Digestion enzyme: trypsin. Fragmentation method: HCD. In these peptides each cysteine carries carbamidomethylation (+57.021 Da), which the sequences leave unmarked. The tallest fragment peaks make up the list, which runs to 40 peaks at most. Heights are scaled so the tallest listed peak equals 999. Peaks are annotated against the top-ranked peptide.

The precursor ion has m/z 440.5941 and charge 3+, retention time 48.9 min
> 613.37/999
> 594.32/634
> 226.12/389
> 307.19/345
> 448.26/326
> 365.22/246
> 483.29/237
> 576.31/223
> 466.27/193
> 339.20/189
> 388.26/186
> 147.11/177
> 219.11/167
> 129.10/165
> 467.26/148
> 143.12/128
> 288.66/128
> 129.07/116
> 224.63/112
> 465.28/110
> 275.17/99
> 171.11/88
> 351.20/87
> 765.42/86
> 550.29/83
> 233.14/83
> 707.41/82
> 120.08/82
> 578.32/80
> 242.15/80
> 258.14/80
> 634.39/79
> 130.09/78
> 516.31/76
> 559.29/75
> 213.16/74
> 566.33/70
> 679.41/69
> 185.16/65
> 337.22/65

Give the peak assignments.
147.11 → y1+
275.17 → y2+
388.26 → y3+
516.31 → y4+
613.37 → y5+
307.19 → y5++
365.22 → b4+
466.27 → b5+
594.32 → b6+
707.41 → b7+
129.10 → y1-H2O+
130.09 → y1-NH3+
258.14 → y2-NH3+
448.26 → b5-H2O+
576.31 → b6-H2O+
337.22 → a4+
566.33 → a6+
679.41 → a7+
143.12 → internal GL-CO
171.11 → internal GL
226.12 → internal PQ
242.15 → internal QI
339.20 → internal QIP
467.26 → internal QIPQ

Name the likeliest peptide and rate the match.
PPGLTQIPQIQK
Confidence: 0.99
Could also be: none in contention

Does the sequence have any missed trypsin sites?
No.

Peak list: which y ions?
y1, y2, y3, y4 and y5.